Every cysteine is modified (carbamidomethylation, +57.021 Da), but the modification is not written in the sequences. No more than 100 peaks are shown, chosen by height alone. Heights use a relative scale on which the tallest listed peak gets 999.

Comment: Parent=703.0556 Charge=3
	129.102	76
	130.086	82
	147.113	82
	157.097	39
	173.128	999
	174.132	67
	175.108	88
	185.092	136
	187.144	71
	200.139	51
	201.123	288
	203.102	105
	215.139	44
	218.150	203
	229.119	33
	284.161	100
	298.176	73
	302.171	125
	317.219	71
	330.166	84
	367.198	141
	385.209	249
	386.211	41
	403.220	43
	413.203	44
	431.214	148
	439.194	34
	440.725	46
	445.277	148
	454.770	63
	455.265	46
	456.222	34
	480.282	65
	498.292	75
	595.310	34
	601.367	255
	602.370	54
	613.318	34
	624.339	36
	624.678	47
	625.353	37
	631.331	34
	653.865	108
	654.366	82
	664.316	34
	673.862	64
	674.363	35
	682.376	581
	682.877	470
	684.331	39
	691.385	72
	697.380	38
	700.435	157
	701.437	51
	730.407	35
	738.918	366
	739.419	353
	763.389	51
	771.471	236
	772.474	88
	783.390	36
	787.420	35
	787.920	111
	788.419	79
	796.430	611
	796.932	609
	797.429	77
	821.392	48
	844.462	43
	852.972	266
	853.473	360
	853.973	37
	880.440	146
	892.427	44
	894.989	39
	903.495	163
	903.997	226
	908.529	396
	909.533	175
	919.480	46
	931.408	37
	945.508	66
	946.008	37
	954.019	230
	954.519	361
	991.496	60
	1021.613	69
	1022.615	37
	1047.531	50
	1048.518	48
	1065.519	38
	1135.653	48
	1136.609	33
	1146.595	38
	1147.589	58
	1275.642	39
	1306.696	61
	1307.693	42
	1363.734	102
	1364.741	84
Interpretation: SITTLDLGGNNIHAVGVGAVAK
Chance of being right: 0.99
Other candidates: none
Formula: C91H155N27O30 | Precursor error: +0.8 ppm | Explained intensity: 87% | Cleavages seen: 18 of 21 | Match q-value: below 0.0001 | From protein: Protein NLRC3 (KIW84_023345, A0A9D4YDX6) | Location: 428-449 | Organism: Pisum sativum | Precursor neutral mass: 2106.145 Da
Fragment assignments: y1-H2O (129.10), y1-NH3 (130.09), y1 (147.11), int VG (157.10), a2 (173.13), a2 isotope (174.13), int TT-CO (175.11), int TT-H2O (185.09), int IT-CO (187.14), y2-H2O (200.14), b2 (201.12), int TT (203.10), int IT (215.14), y2 (218.15), int LD (229.12), b3-H2O (284.16), b3 (302.17), y3 (317.22), int TLD (330.17), b4-H2O (385.21), b4-H2O isotope (386.21), b4 (403.22), int TTLD (431.21), y5 (445.28), y10^2 (454.77), b5-H2O (498.29), y7 (601.37), y7 isotope (602.37), b6-H2O (613.32), y13^2 (625.35), b6 (631.33), y14^2 (653.87), y14^2 isotope (654.37), y15-NH3^2 (673.86), y15-NH3^2 isotope (674.36), y15^2 (682.38), y15^2 isotope (682.88), precursor-NH3^3 (697.38), y8 (700.44), y8 isotope (701.44), y16-NH3^2 (730.41), y16^2 (738.92), y16^2 isotope (739.42), y9 (771.47), y9 isotope (772.47), y17-H2O^2 (787.42), y17-NH3^2 (787.92), y17-NH3^2 isotope (788.42), y17^2 (796.43), y17^2 isotope (796.93), y17^2 2nd isotope (797.43), y18-NH3^2 (844.46), y18^2 (852.97), y18^2 isotope (853.47), y18^2 2nd isotope (853.97), y19-NH3^2 (894.99), y19^2 (903.50), y19^2 isotope (904.00), y10 (908.53), y10 isotope (909.53), b20^2 (945.51), b20^2 isotope (946.01), y20^2 (954.02), y20^2 isotope (954.52), y11 (1021.61), y11 isotope (1022.62), y12 (1135.65), y15 (1363.73), y15 isotope (1364.74)
Probable second peptide in the scan: ISM[Oxidation]PEEDLLNAPGETYSVK, 3+, precursor 703.67. Ions: y7 (783.39), y8 (880.44), b8 (931.41), y10 (1065.52)

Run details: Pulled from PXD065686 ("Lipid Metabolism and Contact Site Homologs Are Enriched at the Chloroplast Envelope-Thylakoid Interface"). Sample species: Lathyrus oleraceus. Experimental condition: material: chloroplast membrane fraction; extract: sucrose gradient membrane fraction, in-gel tryptic digest. The peptides result from digestion with trypsin. The instrument was Orbitrap Eclipse.